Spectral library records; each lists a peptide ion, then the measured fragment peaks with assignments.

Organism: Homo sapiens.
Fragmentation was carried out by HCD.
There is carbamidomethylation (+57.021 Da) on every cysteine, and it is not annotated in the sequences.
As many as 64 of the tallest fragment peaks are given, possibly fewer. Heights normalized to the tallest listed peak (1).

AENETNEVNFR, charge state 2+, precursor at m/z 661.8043
129.103/0.124,
147.113/0.135,
155.082/0.125,
173.092/0.330 a2,
175.119/0.214 y1,
187.145/0.228,
201.087/0.288 b2,
215.139/0.130,
216.098/0.110 internal TN,
226.082/0.161 internal EN-H2O,
226.119/0.049,
231.097/0.060 internal ET,
244.093/0.323 internal EN,
254.149/0.101,
260.197/0.179,
268.093/0.047,
286.103/0.163,
303.177/0.058,
315.129/0.114 b3,
322.187/0.145 y2,
330.165/0.066,
345.139/0.055 internal NET,
354.178/0.054,
385.153/0.056,
397.137/0.057,
403.163/0.045,
415.145/0.061,
416.176/0.051,
416.264/0.045,
433.155/0.101,
436.230/0.343 y3,
439.144/0.046,
440.218/0.043 y7^2,
462.233/0.059,
488.739/0.068,
498.235/0.043,
532.223/0.055,
535.300/0.417 y4,
543.751/0.063,
549.263/0.298,
664.343/0.272 y5,
734.365/0.105,
761.367/0.093 y6-NH3,
778.387/0.571 y6,
791.391/0.568,
836.418/0.061,
850.441/0.053,
862.406/0.059 y7-NH3,
879.432/1.000 y7,
890.456/0.451,
922.453/0.254,
976.466/0.153,
979.464/0.060,
991.465/0.050,
1008.476/0.283 y8,
1018.459/0.044,
1019.501/0.238,
1051.485/0.045,
1063.461/0.128,
1105.501/0.151 y9-NH3,
1108.526/0.135,
1122.512/0.415 y9,
1262.527/0.044,
1263.526/0.054
Confidence: 99%